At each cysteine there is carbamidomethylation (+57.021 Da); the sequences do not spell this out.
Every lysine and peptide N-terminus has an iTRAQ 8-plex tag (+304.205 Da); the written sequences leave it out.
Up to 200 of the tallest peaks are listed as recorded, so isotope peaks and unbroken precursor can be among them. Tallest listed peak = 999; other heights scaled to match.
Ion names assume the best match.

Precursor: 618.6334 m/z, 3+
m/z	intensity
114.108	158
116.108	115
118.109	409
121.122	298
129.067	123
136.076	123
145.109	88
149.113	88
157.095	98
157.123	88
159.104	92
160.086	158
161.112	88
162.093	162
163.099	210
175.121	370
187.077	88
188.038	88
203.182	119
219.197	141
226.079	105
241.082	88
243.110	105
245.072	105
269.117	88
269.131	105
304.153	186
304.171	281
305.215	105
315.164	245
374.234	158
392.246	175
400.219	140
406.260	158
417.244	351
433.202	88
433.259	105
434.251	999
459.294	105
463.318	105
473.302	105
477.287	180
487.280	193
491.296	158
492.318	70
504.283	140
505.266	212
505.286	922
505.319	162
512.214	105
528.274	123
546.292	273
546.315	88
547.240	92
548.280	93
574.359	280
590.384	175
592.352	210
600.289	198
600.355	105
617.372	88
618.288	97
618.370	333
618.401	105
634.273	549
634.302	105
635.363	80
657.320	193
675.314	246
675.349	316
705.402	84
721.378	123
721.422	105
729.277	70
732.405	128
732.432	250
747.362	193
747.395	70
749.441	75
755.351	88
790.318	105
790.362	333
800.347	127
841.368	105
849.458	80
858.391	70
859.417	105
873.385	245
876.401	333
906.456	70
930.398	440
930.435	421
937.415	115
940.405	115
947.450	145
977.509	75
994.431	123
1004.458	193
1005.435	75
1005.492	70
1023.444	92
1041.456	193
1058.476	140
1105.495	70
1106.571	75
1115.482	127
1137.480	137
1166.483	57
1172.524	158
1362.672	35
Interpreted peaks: 175.12 = y1 | 417.24 = y3 | 546.29 = y4 | 675.35 = y5 | 790.36 = y6 | 937.42 = y7 | 994.43 = y8 | 675.31 = y11++ | 434.25 = b1 | 505.29 = b2 | 732.43 = b4 | 400.22 = y3-NH3 | 528.27 = y4-H2O | 657.32 = y5-H2O | 1058.48 = y9-CH4SO | 1172.52 = y10-CH4SO | 487.28 = b2-H2O | 600.36 = b3-H2O | 406.26 = a1 | 590.38 = a3 | 305.22 = cleaved tag | 114.11 = reporter | 116.11 = reporter | 118.11 = reporter | 121.12 = reporter
ID: EAINQGM(ox)DEELER [confident]
Theoretical neutral mass: 1852.8780 Da
Precursor mass error: +0.2 ppm
From protein: Pyruvate dehydrogenase E1 component subunit beta (PDHB, A0ABI7YSZ8)
Observed mass: 1852.878 Da

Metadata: Taxonomy: Felis catus. Cats were orally infected with Toxoplasma gondii PRU cysts or given PBS, and six organs were harvested on day 7 post-infection. iTRAQ 8-plex proteomics compared infected and control cats in each organ. Sample details: time: 7 days post-infection. Proteins were subjected to digestion with trypsin. These spectra were measured on TripleTOF 5600.